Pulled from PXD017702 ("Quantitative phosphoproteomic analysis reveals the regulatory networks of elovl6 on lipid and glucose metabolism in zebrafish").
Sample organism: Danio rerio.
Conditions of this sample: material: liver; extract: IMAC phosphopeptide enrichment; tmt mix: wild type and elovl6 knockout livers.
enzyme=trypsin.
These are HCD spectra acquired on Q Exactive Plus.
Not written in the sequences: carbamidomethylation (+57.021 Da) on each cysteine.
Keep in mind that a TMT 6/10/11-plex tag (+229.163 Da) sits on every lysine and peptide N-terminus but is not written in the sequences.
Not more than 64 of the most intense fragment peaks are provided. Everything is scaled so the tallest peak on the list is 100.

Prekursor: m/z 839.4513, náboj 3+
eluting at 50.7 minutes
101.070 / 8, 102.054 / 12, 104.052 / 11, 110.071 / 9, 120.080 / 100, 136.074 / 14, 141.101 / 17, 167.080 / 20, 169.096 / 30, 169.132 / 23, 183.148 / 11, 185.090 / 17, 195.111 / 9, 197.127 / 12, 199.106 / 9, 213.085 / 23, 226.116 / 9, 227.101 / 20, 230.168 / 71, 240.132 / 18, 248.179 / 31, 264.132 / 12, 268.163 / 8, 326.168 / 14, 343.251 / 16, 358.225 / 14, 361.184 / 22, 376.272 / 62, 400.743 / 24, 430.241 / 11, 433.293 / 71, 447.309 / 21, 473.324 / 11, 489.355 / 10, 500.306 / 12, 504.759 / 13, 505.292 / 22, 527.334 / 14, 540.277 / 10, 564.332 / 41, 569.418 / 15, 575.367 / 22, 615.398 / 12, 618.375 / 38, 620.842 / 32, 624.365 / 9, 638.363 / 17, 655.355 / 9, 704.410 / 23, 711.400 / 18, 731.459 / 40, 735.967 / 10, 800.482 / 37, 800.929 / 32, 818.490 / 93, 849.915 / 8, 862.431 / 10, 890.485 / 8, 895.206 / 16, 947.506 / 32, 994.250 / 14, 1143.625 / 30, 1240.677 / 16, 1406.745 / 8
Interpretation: QFLLSPPPS(+79.97)PPVGWEQAK (prob. 0.99)
Mods: phosphorylation on S9 | Calculated mass: 2515.3282 Da | Error: +1.5 ppm | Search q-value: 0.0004 | Organism: Danio rerio | Measured neutral mass: 2515.332 Da
Peaks accounted for:
mz,ion
101.070,immonium Q
102.054,immonium E
120.080,immonium F
167.080,int SP-H2O
169.132,int PV-CO
185.090,int SP
195.111,int PP
197.127,int PV
230.168,cleaved tag
358.225,b1
376.272,y1
447.309,y2
505.292,b2
575.367,y3
618.375,b3
620.842,y9^2+
655.355,y10-H3PO4^2+
704.410,y4
731.459,b4
800.482,b5-H2O
800.929,y13-H3PO4^2+
818.490,b5
849.915,y13^2+
890.485,y5
947.506,y6
1143.625,y8
1240.677,y9
1406.745,y11-H3PO4